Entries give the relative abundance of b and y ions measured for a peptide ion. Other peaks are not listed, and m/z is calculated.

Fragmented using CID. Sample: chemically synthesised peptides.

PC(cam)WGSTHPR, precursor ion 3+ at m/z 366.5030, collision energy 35
136.589 15 y2^2
175.119 13 y1
205.119 14 y3^2
255.643 10 y4^2
258.091 37 b2
272.172 100 y2
299.159 6 y5^2
327.670 10 y6^2
409.231 30 y3
413.669 39 b7^2
420.709 76 y7^2
444.170 5 b3
462.195 8 b8^2
501.191 79 b4
510.278 63 y4
588.224 5 b5
597.310 5 y5
654.332 19 y6
689.271 6 b6
826.330 1 b7

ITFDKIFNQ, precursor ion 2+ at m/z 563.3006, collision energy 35
215.139 28 b2
261.119 20 y2
362.207 2 b3
408.188 17 y3
433.245 2 b7^2
456.235 21 y7^2
477.234 7 b4
490.266 5 b8^2
506.759 14 y8^2
521.272 9 y4
605.329 8 b5
649.367 9 y5
718.413 23 b6
764.394 17 y6
865.482 37 b7
911.462 100 y7
979.525 26 b8
1012.510 14 y8

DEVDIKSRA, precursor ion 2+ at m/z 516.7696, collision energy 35
245.077 57 b2
246.156 7 y2
287.687 26 y5^2
333.188 31 y3
344.145 14 b3
345.201 23 y6^2
350.679 2 b6^2
394.195 1 b7^2
394.735 100 y7^2
459.172 77 b4
461.283 59 y4
472.246 21 b8^2
572.256 8 b5
574.367 49 y5
689.394 62 y6
787.383 2 b7
788.462 21 y7